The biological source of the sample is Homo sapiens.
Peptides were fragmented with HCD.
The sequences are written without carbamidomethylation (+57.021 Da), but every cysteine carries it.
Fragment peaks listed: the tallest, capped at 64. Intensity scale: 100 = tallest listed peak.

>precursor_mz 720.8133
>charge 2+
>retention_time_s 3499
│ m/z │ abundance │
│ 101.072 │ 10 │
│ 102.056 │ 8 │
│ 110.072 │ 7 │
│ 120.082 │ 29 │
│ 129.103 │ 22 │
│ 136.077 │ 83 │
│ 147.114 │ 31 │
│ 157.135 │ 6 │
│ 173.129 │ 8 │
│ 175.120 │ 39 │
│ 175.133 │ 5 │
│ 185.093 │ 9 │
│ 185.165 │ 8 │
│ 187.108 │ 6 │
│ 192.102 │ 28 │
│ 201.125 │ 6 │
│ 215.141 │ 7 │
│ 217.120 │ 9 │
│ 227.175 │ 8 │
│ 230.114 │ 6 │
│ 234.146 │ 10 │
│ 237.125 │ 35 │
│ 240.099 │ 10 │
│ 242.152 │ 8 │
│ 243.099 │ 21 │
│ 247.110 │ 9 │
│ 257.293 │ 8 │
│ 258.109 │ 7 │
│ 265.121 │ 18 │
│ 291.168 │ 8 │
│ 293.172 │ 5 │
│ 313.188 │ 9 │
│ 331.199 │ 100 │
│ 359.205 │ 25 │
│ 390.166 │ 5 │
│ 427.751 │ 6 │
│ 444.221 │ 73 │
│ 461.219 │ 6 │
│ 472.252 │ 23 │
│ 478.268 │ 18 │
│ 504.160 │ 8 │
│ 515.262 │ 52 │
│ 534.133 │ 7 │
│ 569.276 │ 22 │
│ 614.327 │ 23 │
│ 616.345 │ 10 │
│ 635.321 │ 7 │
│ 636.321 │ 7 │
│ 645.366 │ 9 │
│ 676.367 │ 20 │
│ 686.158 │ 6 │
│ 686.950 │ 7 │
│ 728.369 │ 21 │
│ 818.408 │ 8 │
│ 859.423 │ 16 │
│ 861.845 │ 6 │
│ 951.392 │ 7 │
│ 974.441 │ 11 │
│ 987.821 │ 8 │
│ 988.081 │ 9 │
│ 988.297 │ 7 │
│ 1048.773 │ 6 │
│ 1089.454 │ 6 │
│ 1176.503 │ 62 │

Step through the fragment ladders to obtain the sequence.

The precursor appears at m/z 720.8133 with charge 2+; its neutral mass is 1439.612 Da.

y series, read from the C-terminus, starting from water plus a proton (19.018):
y1 175.120: +156.102 = R
y ion 444.221: +269.101 = an unread stretch
y ion 515.262: +71.041 = A
y ion 614.327: +99.065 = V
y ion 728.369: +114.042 = N
y ion 859.423: +131.054 = M
y ion 974.441: +115.018 = D
y ion 1089.454: +115.013 = D
y ion 1176.503: +87.049 = S
Spacing between the final y ion and MH+: 264.12 = perhaps T + Y (order unknown)

Putting the steps together: <gap 264.12>SDDMNVA<gap 269.101>R. This is not a full sequence.

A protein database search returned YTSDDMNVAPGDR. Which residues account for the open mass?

- YT: calculated 264.111, observed 264.12
- PGD: calculated 269.101, observed 269.101
Peptide mass: 1439.599 Da (calculated).

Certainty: 99%
Identified fragments:
mz,ion
175.120,y1
444.221,y4
515.262,y5
614.327,y6
728.369,y7
859.423,y8
974.441,y9
1089.454,y10
1176.503,y11
265.121,b2
247.110,b2-H2O
237.125,a2
136.077,Imm-Y